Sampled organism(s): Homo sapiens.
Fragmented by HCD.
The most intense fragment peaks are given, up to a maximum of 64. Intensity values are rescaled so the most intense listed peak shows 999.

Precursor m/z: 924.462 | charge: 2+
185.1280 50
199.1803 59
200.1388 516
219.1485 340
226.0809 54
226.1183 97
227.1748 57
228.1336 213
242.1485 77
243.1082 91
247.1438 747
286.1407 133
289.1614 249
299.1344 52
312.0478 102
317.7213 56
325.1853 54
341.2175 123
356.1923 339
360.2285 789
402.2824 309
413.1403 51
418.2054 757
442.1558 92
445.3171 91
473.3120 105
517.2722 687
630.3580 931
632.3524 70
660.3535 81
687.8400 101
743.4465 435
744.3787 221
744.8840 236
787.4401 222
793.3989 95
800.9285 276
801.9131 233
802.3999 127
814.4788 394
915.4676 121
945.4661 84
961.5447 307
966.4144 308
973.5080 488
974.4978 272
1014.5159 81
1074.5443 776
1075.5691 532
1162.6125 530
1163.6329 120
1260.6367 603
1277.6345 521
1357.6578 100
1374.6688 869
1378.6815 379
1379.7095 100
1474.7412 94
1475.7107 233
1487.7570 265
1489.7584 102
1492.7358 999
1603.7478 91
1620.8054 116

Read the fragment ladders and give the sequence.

A precursor at m/z 924.462 with charge 2+ means a neutral mass of 1846.909 Da.

Stepping through the y ions from the C-terminus, beginning from water plus a proton (19.018):
y2 289.1614: +270.1436 = a gap that may be N + R (this step gives no order)
y3 418.2054: +129.0440 = E
y4 517.2722: +99.0668 = V
y5 630.3580: +113.0858 = L/I
y6 743.4465: +113.0885 = L/I
y7 814.4788: +71.0323 = A
y8 961.5447: +147.0659 = F
y9 1075.5691: +114.0244 = N
y10 1162.6125: +87.0434 = S
y11 1277.6345: +115.0220 = D
y12 1378.6815: +101.0470 = T
y13 1492.7358: +114.0543 = N
y14 1620.8054: +128.0696 = Q
From the last y ion to the intact peptide (MH+): 227.11 = a gap that may be L/I + N, or Q + V (this step gives no order)

Starting from a proton (1.007), the b series reads from the N-terminus:
b2 228.1336: +227.1263 = a gap that may be A + R, or L/I + N, or Q + V (this step gives no order)
b3 356.1923: +128.0587 = Q

Together the steps give [227.1263]QNTDSNFALLVE[270.1436], with each open stretch written as its mass. L = Leu or Ile.

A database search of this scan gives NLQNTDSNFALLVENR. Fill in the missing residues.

227.1263 Da is NL, whose residues add up to 227.127.
270.1436 Da is NR, whose residues add up to 270.144.
The peptide's calculated mass is 1846.917 Da.

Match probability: 0.99
Peak assignments: y13 = 1492.7358 | y5 = 630.3580 | y3 = 418.2054 | y4 = 517.2722 | y11-NH3 = 1260.6367 | y9 = 1075.5691 | y10 = 1162.6125 | y11 = 1277.6345 | a2 = 200.1388 | y6 = 743.4465 | y7 = 814.4788 | y12 = 1378.6815 | b3 = 356.1923 | y8 = 961.5447 | y2 = 289.1614 | y14-H2O++ = 801.9131 | y13-NH3 = 1475.7107 | b2 = 228.1336 | y14-NH3++ = 802.3999 | precursor-H2O++ = 915.4676 | y14 = 1620.8054 | y13-H2O = 1474.7412 | int. QN = 243.1082 | y14-NH3 = 1603.7478 | int. LQ = 242.1485 | int. LL-CO = 199.1803 | int. LL = 227.1748 | int. AL = 185.1280